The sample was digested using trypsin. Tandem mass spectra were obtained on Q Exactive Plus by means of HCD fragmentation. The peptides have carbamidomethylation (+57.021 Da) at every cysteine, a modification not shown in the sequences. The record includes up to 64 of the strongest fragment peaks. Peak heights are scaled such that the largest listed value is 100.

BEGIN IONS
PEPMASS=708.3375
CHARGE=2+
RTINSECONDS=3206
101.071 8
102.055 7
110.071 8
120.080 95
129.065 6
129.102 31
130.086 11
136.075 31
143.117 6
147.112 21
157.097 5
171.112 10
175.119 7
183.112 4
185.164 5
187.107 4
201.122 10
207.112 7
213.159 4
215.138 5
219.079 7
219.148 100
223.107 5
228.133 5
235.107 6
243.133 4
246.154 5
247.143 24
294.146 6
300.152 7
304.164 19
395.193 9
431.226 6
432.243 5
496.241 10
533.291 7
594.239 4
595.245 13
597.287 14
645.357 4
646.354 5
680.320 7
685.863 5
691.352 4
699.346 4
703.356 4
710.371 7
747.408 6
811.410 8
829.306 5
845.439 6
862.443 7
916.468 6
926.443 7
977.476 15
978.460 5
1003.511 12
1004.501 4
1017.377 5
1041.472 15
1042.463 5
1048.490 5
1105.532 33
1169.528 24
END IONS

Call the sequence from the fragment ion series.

The precursor at m/z 708.3375, charge 2+, has a neutral mass of 1414.660 Da.

y series, C-terminal residue first, counted from water plus a proton (19.018):
y1 147.112: +128.094 = K
y2 294.146: +147.034 = M(+15.99)
y3 395.193: +101.047 = T
y4 496.241: +101.048 = T
y5 597.287: +101.046 = T
y6 710.371: +113.084 = L/I
y8 926.443: +216.072 = perhaps D + T, or E + S (order unknown)
y9 1041.472: +115.029 = D
y? 1169.528: +128.056 = perhaps Q, or A + G (order unknown)
Beyond the last y ion, up to the whole peptide (MH+): 246.14 = perhaps F + V (order unknown)

Take a proton (1.007) as the start and read the b series from the N-terminus:
b2 247.143: +246.136 = perhaps F + V (order unknown)
b3 304.164: +57.021 = G

Between the cleavages of b 304.164 and y 1041.472, by the precursor mass: 71.04 = A

The steps fix [246.136 Da]GAD[216.072 Da]LTTTM[Oxidation]K, where a mass stands for residues that they leave open. Leu and Ile weigh the same, so both are written L.

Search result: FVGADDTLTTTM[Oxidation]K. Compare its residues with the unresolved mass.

FV accounts for the 246.136 gap (calc. 246.137).
DT accounts for the 216.072 gap (calc. 216.075).
Whole peptide: calculated 1414.665 Da, measured 1414.660.

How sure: 99%
What each peak is:
* 101.07 = int. GA-CO
* 120.08 = imm. F
* 129.07 = int. GA
* 129.10 = y1-H2O+
* 130.09 = y1-NH3+
* 147.11 = y1+
* 157.10 = int. VG
* 215.14 = int. TL
* 219.15 = a2+
* 228.13 = int. VGA
* 247.14 = b2+
* 294.15 = y2+
* 304.16 = b3+
* 395.19 = y3+
* 432.24 = y4-CH4SO+
* 496.24 = y4+
* 533.29 = y5-CH4SO+
* 597.29 = y5+
* 710.37 = y6+
* 862.44 = y8-CH4SO+
* 926.44 = y8+
* 977.48 = y9-CH4SO+
* 1041.47 = y9+
* 1105.53 = y11-CH4SO+
* 1169.53 = y11+